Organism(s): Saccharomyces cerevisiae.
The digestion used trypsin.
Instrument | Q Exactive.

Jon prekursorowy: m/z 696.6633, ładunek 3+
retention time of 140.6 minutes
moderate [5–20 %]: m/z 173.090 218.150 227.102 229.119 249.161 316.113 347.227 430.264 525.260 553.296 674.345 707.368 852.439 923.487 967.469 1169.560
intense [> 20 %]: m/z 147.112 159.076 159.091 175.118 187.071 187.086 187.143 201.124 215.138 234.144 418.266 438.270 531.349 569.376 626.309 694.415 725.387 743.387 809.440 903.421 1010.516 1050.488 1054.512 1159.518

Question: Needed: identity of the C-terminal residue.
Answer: K, lysine.

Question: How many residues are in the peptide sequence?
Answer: Residues: 18.

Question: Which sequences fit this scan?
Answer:
  EADKVTVWC(+45.99)SNDYLALSK	confident

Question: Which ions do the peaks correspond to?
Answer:
ion	m/z
y_1	147.112
internal AD-28	159.076
W immonium	159.091
a_2	173.090
internal AD	187.071
y_4-17^2+	201.124
y_2	234.144
b_3	316.113
y_3	347.227
y_4	418.266
b_5-18	525.260
y_5	531.349
b_6-18	626.309
y_6	694.415
b_7-18	725.387
b_7	743.387
y_7	809.440
y_8	923.487
y_9	1010.516
y_10	1159.518

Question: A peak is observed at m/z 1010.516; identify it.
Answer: It is y_9 at m/z 1010.516: the last 9 residues (SNDYLALSK), charge 1+.

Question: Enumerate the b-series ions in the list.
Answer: b3 and b7.

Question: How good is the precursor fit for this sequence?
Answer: The calculated m/z comes out at 696.6641, for an error of -1.1 ppm.